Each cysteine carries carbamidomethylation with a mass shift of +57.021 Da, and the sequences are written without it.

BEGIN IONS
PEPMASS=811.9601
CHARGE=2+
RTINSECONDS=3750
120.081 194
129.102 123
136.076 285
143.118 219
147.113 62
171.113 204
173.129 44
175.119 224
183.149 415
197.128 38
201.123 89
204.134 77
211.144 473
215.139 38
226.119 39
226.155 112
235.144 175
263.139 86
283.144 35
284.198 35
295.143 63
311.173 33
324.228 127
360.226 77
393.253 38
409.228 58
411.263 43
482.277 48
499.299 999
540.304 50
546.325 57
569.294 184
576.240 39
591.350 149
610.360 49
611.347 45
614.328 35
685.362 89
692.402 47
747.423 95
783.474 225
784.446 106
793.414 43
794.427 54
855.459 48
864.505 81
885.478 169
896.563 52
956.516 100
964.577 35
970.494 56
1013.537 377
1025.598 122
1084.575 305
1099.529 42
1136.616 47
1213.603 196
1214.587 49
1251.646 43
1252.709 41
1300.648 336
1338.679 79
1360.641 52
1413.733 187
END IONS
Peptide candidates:
1. AVAENIELPPTILSR	90%
PTMs: none | Intensity explained: 13% | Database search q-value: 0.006 | Measured neutral mass: 1621.906 Da
Interpreted peaks: 143.118 a2 | 171.113 b2 | 175.119 y1 | 783.474 y7 | 896.563 y8 | 1025.598 y9

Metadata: Recorded for this sample: organism: Metallosphaera javensis and Candidatus Micrarchaeota ARM-1; material: whole cells; treatment: co-culture with symbiont ARM-1. Digestion: trypsin. Precursors were fragmented using HCD; instrument: Orbitrap Exploris 480.